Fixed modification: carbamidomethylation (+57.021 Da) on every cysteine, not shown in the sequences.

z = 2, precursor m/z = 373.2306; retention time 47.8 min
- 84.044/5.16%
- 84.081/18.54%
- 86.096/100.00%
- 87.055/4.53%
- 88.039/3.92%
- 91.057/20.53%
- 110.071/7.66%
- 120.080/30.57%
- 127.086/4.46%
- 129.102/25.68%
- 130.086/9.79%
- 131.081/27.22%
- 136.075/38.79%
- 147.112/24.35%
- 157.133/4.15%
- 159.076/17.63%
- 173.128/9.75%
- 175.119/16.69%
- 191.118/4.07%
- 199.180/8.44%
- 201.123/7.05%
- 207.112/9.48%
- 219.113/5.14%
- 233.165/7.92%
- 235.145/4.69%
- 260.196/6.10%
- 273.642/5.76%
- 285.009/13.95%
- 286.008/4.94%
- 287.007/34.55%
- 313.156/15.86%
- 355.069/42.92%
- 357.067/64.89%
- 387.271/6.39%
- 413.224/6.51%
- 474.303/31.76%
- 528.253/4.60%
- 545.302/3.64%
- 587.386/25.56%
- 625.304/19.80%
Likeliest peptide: SALSIVR
P(correct): 95%
Error: -3.7 ppm
Share of listed intensity explained: 32%
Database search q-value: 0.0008
Residues the ladder does not order: S1-A2, I5-V6
Fragment assignments:
* 175.119 = y1
* 387.271 = y3
* 474.303 = y4
* 587.386 = y5
* 159.076 = b2
* 131.081 = a2
* 86.096 = immonium L/I

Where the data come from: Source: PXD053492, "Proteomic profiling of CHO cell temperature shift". This sample is of Cricetulus griseus origin. Proteolysis was carried out with trypsin. Acquired on Orbitrap Eclipse with HCD.